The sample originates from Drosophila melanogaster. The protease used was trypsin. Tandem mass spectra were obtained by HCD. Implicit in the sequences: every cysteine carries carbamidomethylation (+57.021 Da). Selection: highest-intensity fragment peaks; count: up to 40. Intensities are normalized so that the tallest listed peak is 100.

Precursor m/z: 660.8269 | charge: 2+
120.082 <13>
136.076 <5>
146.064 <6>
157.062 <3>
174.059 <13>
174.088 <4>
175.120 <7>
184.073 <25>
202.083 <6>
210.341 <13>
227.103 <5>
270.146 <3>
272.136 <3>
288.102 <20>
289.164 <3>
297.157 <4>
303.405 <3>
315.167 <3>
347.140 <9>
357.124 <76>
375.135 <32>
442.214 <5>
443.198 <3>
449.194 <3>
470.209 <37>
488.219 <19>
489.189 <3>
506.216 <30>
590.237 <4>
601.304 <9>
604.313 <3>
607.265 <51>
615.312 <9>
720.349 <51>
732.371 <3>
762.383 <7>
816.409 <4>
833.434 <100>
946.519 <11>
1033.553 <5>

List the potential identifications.
(ac)-MNSILITGCNR
Match confidence: 99%

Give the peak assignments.
y1	175.120
y2	289.164
y3	449.194
y4	506.216
y5	607.265
y6	720.349
y7	833.434
y8	946.519
y9	1033.553
b1	174.059
b2	288.102
b3	375.135
b4	488.219
b5	601.304
y2-NH3	272.136
y4-NH3	489.189
y5-NH3	590.237
y7-NH3	816.409
b3-H2O	357.124
b4-H2O	470.209
a1	146.064
a3	347.140
internal NS-CO	174.088
internal NS-H2O	184.073
internal NS	202.083
internal NSI-H2O	297.157
internal NSI	315.167
Further peaks fit a co-eluting peptide: YLQQAQPEFIFPEGANK/3 at m/z 660.67, with b5 604.313, y6 615.312, b6 732.371, y7 762.383